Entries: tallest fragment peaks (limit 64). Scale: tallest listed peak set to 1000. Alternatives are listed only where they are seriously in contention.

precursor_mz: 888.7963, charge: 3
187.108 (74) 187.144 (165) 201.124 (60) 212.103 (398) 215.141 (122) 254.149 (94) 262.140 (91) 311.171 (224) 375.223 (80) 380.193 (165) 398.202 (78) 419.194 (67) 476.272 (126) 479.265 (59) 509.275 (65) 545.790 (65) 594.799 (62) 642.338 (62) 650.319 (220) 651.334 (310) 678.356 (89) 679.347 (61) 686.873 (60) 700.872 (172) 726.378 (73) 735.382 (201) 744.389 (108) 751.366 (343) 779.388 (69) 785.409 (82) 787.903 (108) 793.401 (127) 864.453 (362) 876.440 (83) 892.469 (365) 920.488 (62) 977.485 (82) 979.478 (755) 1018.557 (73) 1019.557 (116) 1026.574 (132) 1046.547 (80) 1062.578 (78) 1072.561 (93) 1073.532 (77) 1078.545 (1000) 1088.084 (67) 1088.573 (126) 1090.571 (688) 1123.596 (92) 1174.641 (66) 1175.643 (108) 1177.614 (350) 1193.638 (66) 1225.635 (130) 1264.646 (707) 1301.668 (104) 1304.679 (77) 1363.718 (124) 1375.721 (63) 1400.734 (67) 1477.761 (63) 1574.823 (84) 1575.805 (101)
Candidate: LTGM[Oxidation]AFRVPTPNVSVVDLTC[Propionamide]TLDK
Probability correct: 0.90
Modifications: oxidation on M4 and propionamide on C20; Formula: C116H194N30O37S2; Calculated mass: 2663.3663 Da; Share of listed intensity explained: 83%; Bond coverage: 18 of 23; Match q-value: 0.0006; Source protein: Glyceraldehyde-3-phosphate dehydrogenase (GAP, D7FSU9); Taxon: Ectocarpus siliculosus; Precursor neutral mass: 2663.367 Da; Stretches of unproven order: L1-T2, G3-M4, F6-R7, P9-T10, D23-K24
Marked peaks: 187.108 internal VS | 187.144 a2 | 212.103 internal PN | 215.141 b2 | 254.149 b3-H2O | 262.140 y2 | 311.171 internal PNV | 375.223 y3 | 398.202 internal PNVS | 419.194 b4 | 476.272 y4 | 509.275 internal PTPNV | 545.790 b10²⁺ | 642.338 b12-H2O²⁺ | 650.319 y5 | 651.334 b12²⁺ | 700.872 b13²⁺ | 735.382 b14-H2O²⁺ | 744.389 b14²⁺ | 751.366 y6 | 779.388 y14-NH3²⁺ | 785.409 b15-NH3²⁺ | 787.903 y14²⁺ | 793.401 b7 | 864.453 y7 | 892.469 b8 | 979.478 y8 | 1026.574 b10-CH4SO | 1062.578 a10 | 1072.561 b10-H2O | 1078.545 y9 | 1088.084 y19²⁺ | 1090.571 b10 | 1123.596 y20²⁺ | 1177.614 y10 | 1225.635 y22²⁺ | 1264.646 y11 | 1301.668 b12 | 1363.718 y12 | 1400.734 b13 | 1477.761 y13 | 1574.823 y14

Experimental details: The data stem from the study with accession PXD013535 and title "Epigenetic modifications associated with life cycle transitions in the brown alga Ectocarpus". The origin of the sample is Ectocarpus siliculosus. The enzyme used for digestion was trypsin. Instrument used: Q Exactive HF-X. Fragmentation used: HCD.